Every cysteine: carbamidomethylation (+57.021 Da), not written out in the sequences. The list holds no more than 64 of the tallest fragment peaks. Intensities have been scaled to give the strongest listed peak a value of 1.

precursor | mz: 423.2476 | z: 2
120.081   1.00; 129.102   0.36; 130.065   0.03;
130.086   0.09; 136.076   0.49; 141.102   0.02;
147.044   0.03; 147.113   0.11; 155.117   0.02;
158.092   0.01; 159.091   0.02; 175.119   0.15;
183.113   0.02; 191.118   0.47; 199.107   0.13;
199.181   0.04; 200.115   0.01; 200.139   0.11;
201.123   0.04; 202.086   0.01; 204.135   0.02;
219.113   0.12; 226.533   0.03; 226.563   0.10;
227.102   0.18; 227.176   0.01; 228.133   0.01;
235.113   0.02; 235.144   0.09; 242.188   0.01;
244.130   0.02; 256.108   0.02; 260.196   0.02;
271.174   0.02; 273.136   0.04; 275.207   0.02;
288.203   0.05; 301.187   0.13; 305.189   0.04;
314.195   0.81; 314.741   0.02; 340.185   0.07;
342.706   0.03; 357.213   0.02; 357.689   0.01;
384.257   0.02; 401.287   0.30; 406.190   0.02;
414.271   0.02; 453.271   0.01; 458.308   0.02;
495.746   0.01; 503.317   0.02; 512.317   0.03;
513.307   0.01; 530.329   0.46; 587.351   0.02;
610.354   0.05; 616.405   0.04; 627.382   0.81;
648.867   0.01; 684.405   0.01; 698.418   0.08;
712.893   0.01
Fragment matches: immonium F = 120.081; y5^2+ = 314.195; y5 = 627.382; a2 = 191.118; y4 = 530.329; y3 = 401.287; internal-PE = 227.102; y1 = 175.119; internal-PE-CO = 199.107; b2 = 219.113; y6 = 698.418; internal-PEL = 340.185; y5-NH3 = 610.354; y2 = 288.203; y5-H2O^2+ = 305.189; internal-LL-CO = 199.181; y4-H2O = 512.317; y3-NH3 = 384.257; y2-NH3 = 271.174; internal-PELL = 453.271; internal-LL = 227.176; y1-NH3 = 158.092; y4-NH3 = 513.307
Hits:
1. FAPELLR: 99%
Elemental formula: C40H64N10O10 | Precursor mass error: -0.0 ppm | Intensity explained: 69% | Bonds covered: 6 of 6 | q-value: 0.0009 | Precursor neutral mass: 844.481 Da

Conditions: Taxon: Fervidobacterium pennivorans DSM 9078. Conditions of this sample: strain: DSM 9078; genome: CP003260. The proteins underwent trypsin digestion. Spectrometer: Orbitrap Exploris 480.